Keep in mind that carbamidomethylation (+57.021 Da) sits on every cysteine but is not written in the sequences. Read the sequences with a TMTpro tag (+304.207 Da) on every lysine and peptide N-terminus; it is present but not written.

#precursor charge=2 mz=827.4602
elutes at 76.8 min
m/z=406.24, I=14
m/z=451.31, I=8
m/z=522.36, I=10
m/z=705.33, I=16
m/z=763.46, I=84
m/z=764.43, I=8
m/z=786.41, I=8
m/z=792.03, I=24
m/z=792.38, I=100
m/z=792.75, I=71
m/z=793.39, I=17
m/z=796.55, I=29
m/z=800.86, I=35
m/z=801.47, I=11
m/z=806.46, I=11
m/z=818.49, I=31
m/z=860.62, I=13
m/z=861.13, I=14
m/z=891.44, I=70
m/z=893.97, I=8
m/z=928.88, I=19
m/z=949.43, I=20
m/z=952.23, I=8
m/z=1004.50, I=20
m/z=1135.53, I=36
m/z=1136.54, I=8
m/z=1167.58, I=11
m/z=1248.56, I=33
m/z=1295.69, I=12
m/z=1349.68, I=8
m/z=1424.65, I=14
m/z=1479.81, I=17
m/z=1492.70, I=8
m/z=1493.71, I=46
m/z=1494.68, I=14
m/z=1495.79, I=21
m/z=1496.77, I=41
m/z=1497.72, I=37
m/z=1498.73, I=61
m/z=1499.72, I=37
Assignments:
b1: 406.24
b4: 705.33
y6: 763.46
y6 isotope: 764.43
precursor-H2O²⁺: 818.49
b6: 891.44
y8: 949.43
b7: 1004.50
y10: 1135.53
y10 isotope: 1136.54
b8: 1167.58
y11: 1248.56
b9: 1295.69
b11: 1479.81
Putative peptide: TLGEADLYQLAR
ID confidence: 99%
Modified residues: only the fixed ones
Chemical formula: C67[13C]7H121N17[15N]2O23
Monoisotopic mass: 1652.9058 Da
Error: +0.0 ppm
Share of listed intensity explained: 36%
Bond coverage: 8 of 11
Precursor neutral mass: 1652.906 Da

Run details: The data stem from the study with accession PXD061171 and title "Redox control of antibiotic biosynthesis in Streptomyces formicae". Taxonomy: Streptomyces formicae. Protease used: trypsin. For these measurements the instrument was Orbitrap Eclipse and fragmentation was done by CID. Low-resolution MS/MS; allow 0.5 m/z on fragment masses.